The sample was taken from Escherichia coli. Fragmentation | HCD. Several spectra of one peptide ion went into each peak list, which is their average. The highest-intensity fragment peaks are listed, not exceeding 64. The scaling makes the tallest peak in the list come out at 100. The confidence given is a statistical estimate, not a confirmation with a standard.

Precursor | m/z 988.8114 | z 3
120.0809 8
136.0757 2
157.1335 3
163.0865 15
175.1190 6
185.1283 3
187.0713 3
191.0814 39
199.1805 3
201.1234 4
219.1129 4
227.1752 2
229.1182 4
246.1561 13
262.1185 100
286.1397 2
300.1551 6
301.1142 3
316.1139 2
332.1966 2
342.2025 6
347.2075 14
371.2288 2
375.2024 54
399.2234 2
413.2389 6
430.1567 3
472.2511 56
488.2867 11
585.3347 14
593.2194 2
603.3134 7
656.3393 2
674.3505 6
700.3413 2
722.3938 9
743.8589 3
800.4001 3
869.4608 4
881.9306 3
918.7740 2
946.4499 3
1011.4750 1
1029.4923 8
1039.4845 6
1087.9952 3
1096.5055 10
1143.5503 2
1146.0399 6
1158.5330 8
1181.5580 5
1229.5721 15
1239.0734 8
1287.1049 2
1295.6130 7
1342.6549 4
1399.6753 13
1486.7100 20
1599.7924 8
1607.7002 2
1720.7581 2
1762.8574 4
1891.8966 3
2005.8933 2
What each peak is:
  262.1185 b2
  472.2511 y4
  375.2024 b3
  191.0814 b1
  1486.7100 y13
  1229.5721 y10
  163.0865 a1
  347.2075 a3
  585.3347 y5
  246.1561 y2
  1399.6753 y12
  488.2867 b4
  1096.5055 y19++
  722.3938 y6
  1239.0734 y22++
  1158.5330 y9
  1599.7924 y14
  1029.4923 y8
  120.0809 immonium F
  603.3134 b5
  1295.6130 b23++
  175.1190 y1
  342.2025 internal-IID
  674.3505 b6
  1146.0399 y20++
  413.2389 internal-AIID
  300.1551 internal-IDA
  1039.4845 y18++
  1181.5580 y21++
  869.4608 y7
  1762.8574 y15
  229.1182 internal-ID
  201.1234 internal-LS
  1342.6549 y11
  743.8589 y13++
  430.1567 internal-NGEE
  157.1335 internal-AI-CO
  187.0713 internal-DA
  946.4499 y16++
  881.9306 y15++
  1087.9952 y19-NH3++
  185.1283 internal-AI
  800.4001 y14++
  1891.8966 y16
  301.1142 internal-NGE
  199.1805 internal-II-CO
  136.0757 immonium Y
  1287.1049 b23-NH3++
  656.3393 b6-H2O
  700.3413 y12++
  286.1397 internal-DAV
  316.1139 internal-GEE
  227.1752 internal-II
  399.2234 internal-IDAV
  371.2288 internal-LSGL
  1011.4750 y8-H2O
Best candidate: [+43.0058]-FAIIDAVNGEEYLSGLAEC[+57.0215]FHLPEAR (almost certain)
PTMs: carbamylation on the N-terminus and carbamidomethylation on C19
Chemical formula: C132H198N34O42S
Calculated monoisotopic mass: 2963.4124 Da
Bond coverage: 24 of 25
Species: Escherichia coli
Residues the ladder does not order: G9-E10